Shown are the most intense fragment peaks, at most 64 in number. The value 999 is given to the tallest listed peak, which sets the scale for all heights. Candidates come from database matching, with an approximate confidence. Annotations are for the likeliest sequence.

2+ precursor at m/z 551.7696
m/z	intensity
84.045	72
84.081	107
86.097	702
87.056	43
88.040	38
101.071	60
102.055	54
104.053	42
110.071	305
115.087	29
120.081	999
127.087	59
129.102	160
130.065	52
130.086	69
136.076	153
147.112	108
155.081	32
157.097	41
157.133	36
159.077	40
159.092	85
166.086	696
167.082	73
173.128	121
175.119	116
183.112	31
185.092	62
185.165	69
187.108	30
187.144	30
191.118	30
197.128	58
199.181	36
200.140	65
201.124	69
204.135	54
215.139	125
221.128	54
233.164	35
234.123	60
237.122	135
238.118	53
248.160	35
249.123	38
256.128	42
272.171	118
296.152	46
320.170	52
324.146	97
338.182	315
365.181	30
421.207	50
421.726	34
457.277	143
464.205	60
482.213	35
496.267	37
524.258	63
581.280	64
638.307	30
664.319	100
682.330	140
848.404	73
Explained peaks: y1 +F (166.09), y2 +A (237.12), y4 +PS (421.21), b2 +TV (201.12), b3 +H (338.18), b4 +W (524.26), b5 +G (581.28), b6 +T (682.33), b2-H2O (183.11), b3-H2O (320.17), b6-H2O (664.32), b8-H2O (848.40), a2 (173.13), a4 (496.27), int PS-CO (157.10), int GT (159.08), int PS-H2O (167.08), int PS (185.09), int GTP-H2O (238.12), int GTP (256.13), int HW-CO (296.15), int HW (324.15), int HWGT (482.21), immonium H (110.07), immonium F (120.08), immonium W (159.09)
Candidate: TVHWGTPSAF
Assignment confidence: 0.99
Modifications: none; Intensity explained: 55%; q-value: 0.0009; Peptide ends: one end was not made by the enzyme

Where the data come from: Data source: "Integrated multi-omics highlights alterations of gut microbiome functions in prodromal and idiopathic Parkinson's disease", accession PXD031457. Recorded for this sample: organism: human gut metagenome; material: feces. The digesting enzyme was trypsin. The instrument was Q Exactive HF.